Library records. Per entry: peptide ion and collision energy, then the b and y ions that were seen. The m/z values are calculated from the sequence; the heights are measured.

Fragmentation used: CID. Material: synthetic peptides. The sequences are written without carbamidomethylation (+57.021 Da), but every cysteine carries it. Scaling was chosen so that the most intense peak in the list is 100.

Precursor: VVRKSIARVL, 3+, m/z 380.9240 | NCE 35
1. moz:199.144; int:6; assignment:b2
2. moz:242.174; int:19; assignment:b4^2
3. moz:285.690; int:22; assignment:b5^2
4. moz:286.200; int:10; assignment:y5^2
5. moz:329.716; int:4; assignment:y6^2
6. moz:342.232; int:17; assignment:b6^2
7. moz:355.245; int:6; assignment:b3
8. moz:387.271; int:5; assignment:y3
9. moz:455.801; int:9; assignment:b8^2
10. moz:458.309; int:100; assignment:y4
11. moz:471.814; int:47; assignment:y8^2
12. moz:483.340; int:55; assignment:b4
13. moz:505.335; int:6; assignment:b9^2
14. moz:521.348; int:75; assignment:y9^2
15. moz:570.372; int:5; assignment:b5
16. moz:571.393; int:20; assignment:y5
17. moz:658.425; int:9; assignment:y6

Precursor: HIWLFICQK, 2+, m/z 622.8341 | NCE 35
1. moz:251.150; int:28; assignment:b2
2. moz:405.737; int:1; assignment:b6^2
3. moz:435.202; int:6; assignment:y3
4. moz:437.230; int:7; assignment:b3
5. moz:548.286; int:7; assignment:y4
6. moz:549.781; int:3; assignment:b8^2
7. moz:550.314; int:9; assignment:b4
8. moz:554.305; int:2; assignment:y8^2
9. moz:695.354; int:17; assignment:y5
10. moz:697.382; int:4; assignment:b5
11. moz:808.439; int:17; assignment:y6
12. moz:810.466; int:7; assignment:b6
13. moz:970.497; int:3; assignment:b7
14. moz:994.518; int:100; assignment:y7
15. moz:1098.555; int:5; assignment:b8
16. moz:1107.602; int:10; assignment:y8

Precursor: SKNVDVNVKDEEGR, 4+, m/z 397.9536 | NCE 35
1. moz:215.126; int:1; assignment:b4^2
2. moz:216.134; int:2; assignment:b2
3. moz:232.140; int:4; assignment:y2
4. moz:272.640; int:23; assignment:b5^2
5. moz:316.158; int:8; assignment:y8^3
6. moz:322.174; int:12; assignment:b6^2
7. moz:349.181; int:18; assignment:y9^3
8. moz:361.183; int:4; assignment:y3
9. moz:367.177; int:14; assignment:y6^2
10. moz:379.196; int:6; assignment:b7^2
11. moz:387.523; int:2; assignment:y10^3
12. moz:416.712; int:23; assignment:y7^2
13. moz:420.546; int:1; assignment:y11^3
14. moz:428.730; int:1; assignment:b8^2
15. moz:429.246; int:4; assignment:b4
16. moz:453.225; int:1; assignment:b12^3
17. moz:458.560; int:2; assignment:y12^3
18. moz:473.733; int:100; assignment:y8^2
19. moz:501.258; int:2; assignment:y13^3
20. moz:523.267; int:21; assignment:y9^2
21. moz:544.273; int:21; assignment:b5
22. moz:580.781; int:4; assignment:y10^2
23. moz:605.253; int:2; assignment:y5
24. moz:614.812; int:1; assignment:b11^2
25. moz:643.341; int:3; assignment:b6

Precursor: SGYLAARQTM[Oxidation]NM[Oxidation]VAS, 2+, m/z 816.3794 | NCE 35
1. moz:474.749; int:1; assignment:b9^2
2. moz:492.245; int:2; assignment:b5
3. moz:537.234; int:3; assignment:y5
4. moz:563.282; int:2; assignment:b6
5. moz:605.288; int:5; assignment:b11^2
6. moz:662.821; int:2; assignment:y12^2
7. moz:678.805; int:71; assignment:b12^2
8. moz:684.269; int:5; assignment:y6
9. moz:719.383; int:36; assignment:b7
10. moz:728.340; int:85; assignment:b13^2
11. moz:763.858; int:100; assignment:b14^2
12. moz:785.317; int:4; assignment:y7
13. moz:847.442; int:8; assignment:b8
14. moz:913.375; int:2; assignment:y8
15. moz:948.490; int:7; assignment:b9
16. moz:1069.476; int:4; assignment:y9
17. moz:1095.525; int:14; assignment:b10
18. moz:1140.514; int:4; assignment:y10
19. moz:1209.568; int:5; assignment:b11
20. moz:1211.551; int:3; assignment:y11
21. moz:1356.604; int:3; assignment:b12

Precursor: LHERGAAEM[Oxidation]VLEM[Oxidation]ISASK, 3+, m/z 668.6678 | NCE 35
1. moz:234.145; int:8; assignment:y2
2. moz:251.150; int:10; assignment:b2
3. moz:305.182; int:11; assignment:y3
4. moz:326.670; int:2; assignment:y6^2
5. moz:332.680; int:4; assignment:b6^2
6. moz:368.198; int:6; assignment:b7^2
7. moz:380.193; int:1; assignment:b3
8. moz:391.192; int:2; assignment:y7^2
9. moz:392.214; int:16; assignment:y4
10. moz:432.720; int:11; assignment:b8^2
11. moz:447.734; int:6; assignment:y8^2
12. moz:497.268; int:6; assignment:y9^2
13. moz:505.298; int:11; assignment:y5
14. moz:506.237; int:81; assignment:b9^2
15. moz:536.294; int:3; assignment:b4
16. moz:555.772; int:100; assignment:b10^2
17. moz:570.786; int:13; assignment:y10^2
18. moz:593.315; int:4; assignment:b5
19. moz:612.314; int:68; assignment:b11^2
20. moz:635.307; int:11; assignment:y11^2
21. moz:652.333; int:29; assignment:y6
22. moz:664.353; int:1; assignment:b6
23. moz:676.835; int:8; assignment:b12^2
24. moz:706.344; int:3; assignment:y13^2
25. moz:734.855; int:3; assignment:y14^2
26. moz:735.390; int:9; assignment:b7
27. moz:750.353; int:29; assignment:b13^2
28. moz:781.376; int:60; assignment:y7
29. moz:806.895; int:13; assignment:b14^2
30. moz:812.905; int:5; assignment:y15^2
31. moz:850.411; int:22; assignment:b15^2
32. moz:864.432; int:16; assignment:b8
33. moz:877.427; int:30; assignment:y16^2
34. moz:885.929; int:17; assignment:b16^2
35. moz:894.460; int:52; assignment:y8
36. moz:929.445; int:21; assignment:b17^2
37. moz:945.956; int:7; assignment:y17^2
38. moz:993.529; int:17; assignment:y9
39. moz:1011.468; int:5; assignment:b9
40. moz:1110.536; int:8; assignment:b10
41. moz:1140.564; int:5; assignment:y10
42. moz:1223.620; int:2; assignment:b11

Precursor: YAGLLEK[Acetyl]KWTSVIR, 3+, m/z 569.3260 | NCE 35
1. moz:235.108; int:9; assignment:b2
2. moz:288.203; int:1; assignment:y2
3. moz:292.129; int:5; assignment:b3
4. moz:387.271; int:2; assignment:y3
5. moz:405.213; int:5; assignment:b4
6. moz:445.266; int:3; assignment:y7^2
7. moz:473.274; int:1; assignment:b8^2
8. moz:474.303; int:10; assignment:y4
9. moz:518.297; int:5; assignment:b5
10. moz:530.319; int:8; assignment:y8^2
11. moz:575.351; int:5; assignment:y5
12. moz:594.840; int:11; assignment:y9^2
13. moz:616.837; int:6; assignment:b10^2
14. moz:647.340; int:1; assignment:b6
15. moz:651.382; int:35; assignment:y10^2
16. moz:707.924; int:4; assignment:y11^2
17. moz:736.435; int:100; assignment:y12^2
18. moz:761.430; int:4; assignment:y6
19. moz:771.954; int:14; assignment:y13^2
20. moz:817.445; int:3; assignment:b7
21. moz:945.540; int:2; assignment:b8

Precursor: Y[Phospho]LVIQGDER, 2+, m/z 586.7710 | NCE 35
1. moz:175.119; int:1; assignment:y1
2. moz:304.162; int:14; assignment:y2
3. moz:357.121; int:38; assignment:b2
4. moz:359.180; int:2; assignment:y6^2
5. moz:408.714; int:2; assignment:y7^2
6. moz:419.188; int:3; assignment:y3
7. moz:456.189; int:68; assignment:b3
8. moz:465.256; int:2; assignment:y8^2
9. moz:476.210; int:57; assignment:y4
10. moz:569.273; int:50; assignment:b4
11. moz:604.269; int:75; assignment:y5
12. moz:697.332; int:25; assignment:b5
13. moz:717.353; int:100; assignment:y6
14. moz:754.354; int:2; assignment:b6
15. moz:816.421; int:39; assignment:y7
16. moz:869.380; int:8; assignment:b7
17. moz:998.423; int:3; assignment:b8

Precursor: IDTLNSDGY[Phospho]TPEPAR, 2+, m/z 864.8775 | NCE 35
1. moz:330.166; int:9; assignment:b3
2. moz:343.209; int:44; assignment:y3
3. moz:443.250; int:5; assignment:b4
4. moz:472.251; int:4; assignment:y4
5. moz:485.705; int:1; assignment:y8^2
6. moz:557.293; int:11; assignment:b5
7. moz:569.304; int:85; assignment:y5
8. moz:643.756; int:5; assignment:y11^2
9. moz:644.325; int:7; assignment:b6
10. moz:670.352; int:100; assignment:y6
11. moz:700.298; int:8; assignment:y12^2
12. moz:750.822; int:19; assignment:y13^2
13. moz:759.352; int:19; assignment:b7
14. moz:808.335; int:5; assignment:y14^2
15. moz:816.373; int:8; assignment:b8
16. moz:913.382; int:16; assignment:y7
17. moz:970.403; int:66; assignment:y8
18. moz:1059.403; int:24; assignment:b9
19. moz:1085.430; int:45; assignment:y9
20. moz:1160.451; int:22; assignment:b10
21. moz:1172.462; int:57; assignment:y10
22. moz:1257.504; int:1; assignment:b11
23. moz:1286.505; int:45; assignment:y11
24. moz:1386.546; int:22; assignment:b12
25. moz:1399.589; int:4; assignment:y12
26. moz:1554.636; int:3; assignment:b14

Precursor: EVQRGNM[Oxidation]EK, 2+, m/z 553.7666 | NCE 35
1. moz:257.143; int:1; assignment:b4^2
2. moz:269.121; int:4; assignment:y4^2
3. moz:276.155; int:4; assignment:y2
4. moz:285.653; int:1; assignment:b5^2
5. moz:375.682; int:2; assignment:y6^2
6. moz:416.193; int:3; assignment:b7^2
7. moz:423.191; int:4; assignment:y3
8. moz:439.711; int:5; assignment:y7^2
9. moz:480.714; int:15; assignment:b8^2
10. moz:489.245; int:39; assignment:y8^2
11. moz:513.278; int:100; assignment:b4
12. moz:537.234; int:4; assignment:y4
13. moz:570.299; int:2; assignment:b5
14. moz:594.255; int:6; assignment:y5
15. moz:684.342; int:6; assignment:b6
16. moz:750.356; int:3; assignment:y6
17. moz:831.378; int:11; assignment:b7
18. moz:878.415; int:6; assignment:y7
19. moz:960.420; int:16; assignment:b8
20. moz:977.483; int:2; assignment:y8

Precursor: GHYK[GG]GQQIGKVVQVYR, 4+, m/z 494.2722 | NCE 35
1. moz:169.595; int:2; assignment:y2^2
2. moz:175.119; int:2; assignment:y1
3. moz:195.088; int:17; assignment:b2
4. moz:200.768; int:1; assignment:b4^3
5. moz:283.158; int:2; assignment:y4^2
6. moz:300.648; int:9; assignment:b4^2
7. moz:329.159; int:3; assignment:b5^2
8. moz:332.692; int:2; assignment:y5^2
9. moz:338.182; int:12; assignment:y2
10. moz:354.554; int:1; assignment:y9^3
11. moz:358.151; int:10; assignment:b3
12. moz:361.849; int:1; assignment:b9^3
13. moz:382.227; int:2; assignment:y6^2
14. moz:393.188; int:20; assignment:b6^2
15. moz:397.240; int:4; assignment:y10^3
16. moz:437.251; int:19; assignment:y3
17. moz:439.926; int:13; assignment:y11^3
18. moz:446.274; int:7; assignment:y7^2
19. moz:457.217; int:37; assignment:b7^2
20. moz:458.933; int:4; assignment:y12^3
21. moz:470.593; int:6; assignment:b12^3
22. moz:474.785; int:100; assignment:y8^2
23. moz:513.759; int:16; assignment:b8^2
24. moz:531.327; int:61; assignment:y9^2
25. moz:539.646; int:17; assignment:y13^3
26. moz:542.270; int:1; assignment:b9^2
27. moz:546.302; int:3; assignment:b14^3
28. moz:565.309; int:19; assignment:y4
29. moz:594.000; int:91; assignment:y14^3
30. moz:595.356; int:79; assignment:y10^2
31. moz:600.289; int:8; assignment:b4
32. moz:600.657; int:4; assignment:b15^3
33. moz:606.318; int:3; assignment:b10^2
34. moz:639.687; int:1; assignment:y15^3
35. moz:655.852; int:11; assignment:b11^2
36. moz:657.310; int:6; assignment:b5
37. moz:659.385; int:2; assignment:y11^2
38. moz:664.378; int:7; assignment:y5
39. moz:687.896; int:14; assignment:y12^2
40. moz:705.386; int:3; assignment:b12^2
41. moz:763.446; int:6; assignment:y6
42. moz:769.415; int:4; assignment:b13^2
43. moz:785.369; int:5; assignment:b6
44. moz:913.427; int:1; assignment:b7
45. moz:948.562; int:1; assignment:y8

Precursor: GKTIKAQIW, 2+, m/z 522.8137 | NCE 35
1. moz:186.124; int:28; assignment:b2
2. moz:205.097; int:35; assignment:y1
3. moz:287.171; int:6; assignment:b3
4. moz:300.197; int:2; assignment:b6^2
5. moz:318.181; int:24; assignment:y2
6. moz:364.227; int:7; assignment:b7^2
7. moz:379.732; int:1; assignment:y6^2
8. moz:400.255; int:27; assignment:b4
9. moz:420.769; int:37; assignment:b8^2
10. moz:430.255; int:6; assignment:y7^2
11. moz:446.240; int:7; assignment:y3
12. moz:494.303; int:8; assignment:y8^2
13. moz:528.350; int:7; assignment:b5
14. moz:599.388; int:17; assignment:b6
15. moz:645.372; int:30; assignment:y5
16. moz:727.446; int:37; assignment:b7
17. moz:758.456; int:41; assignment:y6
18. moz:840.530; int:96; assignment:b8
19. moz:859.504; int:100; assignment:y7

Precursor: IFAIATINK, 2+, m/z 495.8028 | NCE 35
1. moz:261.160; int:36; assignment:b2
2. moz:332.197; int:18; assignment:b3
3. moz:374.240; int:3; assignment:y3
4. moz:439.261; int:2; assignment:y8^2
5. moz:445.281; int:13; assignment:b4
6. moz:475.287; int:13; assignment:y4
7. moz:516.318; int:7; assignment:b5
8. moz:546.325; int:33; assignment:y5
9. moz:617.366; int:3; assignment:b6
10. moz:659.409; int:21; assignment:y6
11. moz:730.446; int:100; assignment:y7
12. moz:844.493; int:1; assignment:b8
13. moz:877.514; int:6; assignment:y8

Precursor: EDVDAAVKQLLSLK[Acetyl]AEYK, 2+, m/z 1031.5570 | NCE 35
1. moz:310.176; int:8; assignment:y2
2. moz:344.145; int:2; assignment:b3
3. moz:439.219; int:4; assignment:y3
4. moz:459.172; int:2; assignment:b4
5. moz:510.256; int:17; assignment:y4
6. moz:530.209; int:3; assignment:b5
7. moz:535.280; int:1; assignment:b10^2
8. moz:601.246; int:17; assignment:b6
9. moz:680.361; int:31; assignment:y5
10. moz:681.903; int:11; assignment:y11^2
11. moz:700.315; int:17; assignment:b7
12. moz:731.437; int:4; assignment:y12^2
13. moz:766.956; int:6; assignment:y13^2
14. moz:776.933; int:1; assignment:b14^2
15. moz:793.445; int:23; assignment:y6
16. moz:802.475; int:61; assignment:y14^2
17. moz:812.451; int:2; assignment:b15^2
18. moz:828.410; int:2; assignment:b8
19. moz:859.988; int:8; assignment:y15^2
20. moz:876.973; int:2; assignment:b16^2
21. moz:880.477; int:76; assignment:y7
22. moz:909.522; int:76; assignment:y16^2
23. moz:956.468; int:16; assignment:b9
24. moz:958.504; int:2; assignment:b17^2
25. moz:967.036; int:12; assignment:y17^2
26. moz:993.562; int:49; assignment:y8
27. moz:1069.552; int:13; assignment:b10
28. moz:1106.646; int:49; assignment:y9
29. moz:1182.636; int:20; assignment:b11
30. moz:1234.704; int:84; assignment:y10
31. moz:1269.668; int:7; assignment:b12
32. moz:1362.799; int:100; assignment:y11
33. moz:1382.753; int:13; assignment:b13
34. moz:1461.868; int:32; assignment:y12
35. moz:1532.905; int:16; assignment:y13
36. moz:1552.858; int:11; assignment:b14
37. moz:1603.942; int:6; assignment:y14
38. moz:1623.895; int:6; assignment:b15
39. moz:1718.969; int:2; assignment:y15
40. moz:1752.938; int:14; assignment:b16
41. moz:1916.001; int:2; assignment:b17